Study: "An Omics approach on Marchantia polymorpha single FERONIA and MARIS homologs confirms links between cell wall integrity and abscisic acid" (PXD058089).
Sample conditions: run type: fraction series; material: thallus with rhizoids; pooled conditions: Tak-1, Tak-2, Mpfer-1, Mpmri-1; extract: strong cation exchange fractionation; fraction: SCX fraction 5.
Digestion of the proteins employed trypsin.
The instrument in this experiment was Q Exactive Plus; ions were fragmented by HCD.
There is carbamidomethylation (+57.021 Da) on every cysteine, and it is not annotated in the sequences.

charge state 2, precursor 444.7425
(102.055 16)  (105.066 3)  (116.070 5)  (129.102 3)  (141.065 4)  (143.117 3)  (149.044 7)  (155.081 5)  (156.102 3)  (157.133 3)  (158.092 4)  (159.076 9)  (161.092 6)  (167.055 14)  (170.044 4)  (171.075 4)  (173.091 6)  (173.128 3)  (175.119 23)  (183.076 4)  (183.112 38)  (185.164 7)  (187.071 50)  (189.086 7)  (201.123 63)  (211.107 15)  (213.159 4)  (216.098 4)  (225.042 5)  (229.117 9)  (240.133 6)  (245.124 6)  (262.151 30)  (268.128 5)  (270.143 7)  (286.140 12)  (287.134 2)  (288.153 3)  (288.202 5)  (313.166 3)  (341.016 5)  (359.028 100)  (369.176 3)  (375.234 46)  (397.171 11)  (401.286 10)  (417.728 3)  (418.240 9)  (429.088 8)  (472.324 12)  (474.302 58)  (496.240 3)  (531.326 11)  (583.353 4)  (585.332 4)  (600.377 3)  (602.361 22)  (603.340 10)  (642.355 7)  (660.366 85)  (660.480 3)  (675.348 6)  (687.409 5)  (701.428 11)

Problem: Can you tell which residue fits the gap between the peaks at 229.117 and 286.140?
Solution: Spacing 57.023 -> glycine (G), residue mass 57.021.

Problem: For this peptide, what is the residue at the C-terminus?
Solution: Arginine, written R.

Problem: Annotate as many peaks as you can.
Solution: y1 175.119; y2 262.151; y3 375.234; y4 474.302; y5 603.340; y6 660.366; b2 229.117; b3 286.140; y1-NH3 158.092; y2-NH3 245.124; y5-H2O 585.332; y6-H2O 642.355; b2-H2O 211.107; b3-H2O 268.128; b4-H2O 397.171; b5-H2O 496.240; a1 102.055; a2 201.123; int. GE-CO 159.076; int. VI-CO 185.164; int. GE 187.071; int. VI 213.159

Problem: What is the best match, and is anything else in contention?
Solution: EVGEVISR (confident)